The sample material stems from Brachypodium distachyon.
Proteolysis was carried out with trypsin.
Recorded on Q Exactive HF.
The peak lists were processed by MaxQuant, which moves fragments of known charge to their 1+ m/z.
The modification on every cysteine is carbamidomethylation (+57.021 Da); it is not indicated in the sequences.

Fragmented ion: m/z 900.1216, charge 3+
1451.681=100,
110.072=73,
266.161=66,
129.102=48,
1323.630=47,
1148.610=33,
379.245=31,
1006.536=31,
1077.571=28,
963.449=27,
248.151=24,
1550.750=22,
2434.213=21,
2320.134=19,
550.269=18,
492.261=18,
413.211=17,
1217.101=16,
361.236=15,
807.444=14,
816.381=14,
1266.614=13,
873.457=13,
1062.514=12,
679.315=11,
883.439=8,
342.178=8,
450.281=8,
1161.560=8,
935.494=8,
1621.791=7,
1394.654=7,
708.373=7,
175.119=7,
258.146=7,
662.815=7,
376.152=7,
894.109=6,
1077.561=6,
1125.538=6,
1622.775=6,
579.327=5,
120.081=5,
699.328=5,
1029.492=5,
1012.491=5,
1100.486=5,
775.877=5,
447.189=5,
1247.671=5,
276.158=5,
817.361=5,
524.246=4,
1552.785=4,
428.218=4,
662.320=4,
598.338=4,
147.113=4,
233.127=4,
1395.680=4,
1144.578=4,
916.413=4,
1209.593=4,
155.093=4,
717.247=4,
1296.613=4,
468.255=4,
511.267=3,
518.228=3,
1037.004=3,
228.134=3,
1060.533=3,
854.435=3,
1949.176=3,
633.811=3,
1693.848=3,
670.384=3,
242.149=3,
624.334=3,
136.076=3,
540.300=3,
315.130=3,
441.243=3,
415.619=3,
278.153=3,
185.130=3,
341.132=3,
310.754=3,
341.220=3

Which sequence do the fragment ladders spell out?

With m/z 900.1216 and charge 3+, the precursor has a neutral mass of 2697.343 Da.

The y-ion series, read from the C-terminus, with a start of 19.018 (water plus a proton):
y1 147.113: +128.095 = K
y2 276.158: +129.045 = E
y3 413.211: +137.053 = H
y4 550.269: +137.058 = H
y5 679.315: +129.046 = E
y6 816.381: +137.066 = H
y7 963.449: +147.068 = F
y8 1062.514: +99.065 = V
y9 1209.593: +147.079 = F
y10 1266.614: +57.021 = G
y11 1323.630: +57.016 = G
y12 1394.654: +71.024 = A
y13 1451.681: +57.027 = G
y14 1550.750: +99.069 = V
y15 1621.791: +71.041 = A
y? 2320.134: +698.343 = an unread stretch
Step from the last y ion to MH+: 378.22 = an unread stretch

b-ion series, N-terminus onward, starting at 1.007 (a proton):
b2 266.161: +265.154 = a gap that fits H + K (order open)
b3 379.245: +113.084 = L/I
b4 450.281: +71.036 = A
b5 579.327: +129.046 = E
b6 708.373: +129.046 = E
b7 807.444: +99.071 = V
b? 935.494: +128.050 = a gap that fits Q, or A + G (order open)
b? 1006.536: +71.042 = A
b? 1077.571: +71.035 = A
b? 1148.610: +71.039 = A
b? 1247.671: +99.061 = V

Combined: <gap 265.154>LAEEV<gap 128.050>AAAVGAGGFVFHEHHEK. These steps give only the mass of each gap. Any L could be I.

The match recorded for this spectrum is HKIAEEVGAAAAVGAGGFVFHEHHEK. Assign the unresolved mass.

HK weighs 265.154, for the gap of 265.154.
GA weighs 128.059, for the gap of 128.050.
Total: 2697.341 Da calculated, 2697.343 Da from the precursor.

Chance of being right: 99%
Labelled peaks: y1 +K at 147.113 | y2 +E at 276.158 | y3 +H at 413.211 | y4 +H at 550.269 | y5 +E at 679.315 | y6 +H at 816.381 | y7 +F at 963.449 | y8 +V at 1062.514 | y9 +F at 1209.593 | y10 +G at 1266.614 | y10 2+ at 633.811 | y11 +G at 1323.630 | y11 2+ at 662.320 | y12 +A at 1394.654 | y13 +G at 1451.681 | y14 +V at 1550.750 | y14 2+ at 775.877 | y15 +A at 1621.791 | y21 2+ at 1060.533 | y23 +AE at 2320.134 | y24 2+ +I at 1217.101 | y25 3+ +K at 854.435 | b2 +HK at 266.161 | b3 +I at 379.245 | b4 +A at 450.281 | b5 +E at 579.327 | b6 +E at 708.373 | b7 +V at 807.444 | b9 +GA at 935.494 | b9 2+ at 468.255 | b10 +A at 1006.536 | b11 +A at 1077.571 | b12 +A at 1148.610 | b13 +V at 1247.671 | b13 2+ at 624.334 | y1-H2O at 129.102 | y2-H2O at 258.146 | b2-H2O at 248.151 | b3-H2O at 361.236 | p-H2O 3+ at 894.109 | int. IA at 185.130 | int. VGA at 228.134 | int. AAV at 242.149 | H immonium at 110.072 | F immonium at 120.081